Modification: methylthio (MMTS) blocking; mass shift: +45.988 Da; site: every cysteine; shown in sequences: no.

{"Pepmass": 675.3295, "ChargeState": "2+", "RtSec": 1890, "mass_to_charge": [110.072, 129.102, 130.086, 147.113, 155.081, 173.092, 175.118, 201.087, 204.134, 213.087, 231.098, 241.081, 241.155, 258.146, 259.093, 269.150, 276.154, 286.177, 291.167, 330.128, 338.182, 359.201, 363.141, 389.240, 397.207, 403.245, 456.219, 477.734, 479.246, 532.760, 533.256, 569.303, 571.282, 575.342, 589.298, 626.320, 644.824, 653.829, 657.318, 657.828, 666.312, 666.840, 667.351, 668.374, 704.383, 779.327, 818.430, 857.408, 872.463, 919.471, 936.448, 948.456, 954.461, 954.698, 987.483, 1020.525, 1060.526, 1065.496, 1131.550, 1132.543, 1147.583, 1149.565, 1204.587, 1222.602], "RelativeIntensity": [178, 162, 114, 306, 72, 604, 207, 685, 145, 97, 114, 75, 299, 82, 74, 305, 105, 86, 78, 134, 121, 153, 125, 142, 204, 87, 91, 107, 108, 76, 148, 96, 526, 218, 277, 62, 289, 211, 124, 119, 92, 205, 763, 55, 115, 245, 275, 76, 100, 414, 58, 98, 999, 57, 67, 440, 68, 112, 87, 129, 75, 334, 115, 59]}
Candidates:
#1 AEETTNESVLEK: 0.99
Calculated monoisotopic mass: 1348.6358 Da
Precursor error: +6.4 ppm
Bond coverage: 9 of 11
Organism: Rattus norvegicus
Measured neutral mass: 1348.644 Da
Assigned peaks: y1-H2O at 129.102 | y1-NH3 at 130.086 | y1 at 147.113 | a2 at 173.092 | b2 at 201.087 | y2-H2O at 258.146 | y2 at 276.154 | b3 at 330.128 | y3 at 389.240 | y5 at 575.342 | prec-H2O^2+ at 666.312 | y6 at 704.383 | y7 at 818.430 | y8 at 919.471 | y9 at 1020.525 | y10-H2O at 1131.550 | y10-NH3 at 1132.543 | y10 at 1149.565
Probably co-isolated: VFRPGLSDSTSGK, charge 2, m/z 675.86; its peaks: y2 at 204.134 | y3 at 291.167 | b3 at 403.245 | y5 at 479.246 | b8 at 872.463

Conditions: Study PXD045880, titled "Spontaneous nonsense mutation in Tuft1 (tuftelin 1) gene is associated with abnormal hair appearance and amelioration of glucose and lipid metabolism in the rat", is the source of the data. Sampled organism(s): Rattus norvegicus. Conditions of this sample: strain: BXH6 recombinant inbred; material: liver; genotype: wild type. Protease: trypsin. The fragmentation method was HCD, and the measurements were made on Orbitrap Exploris 480.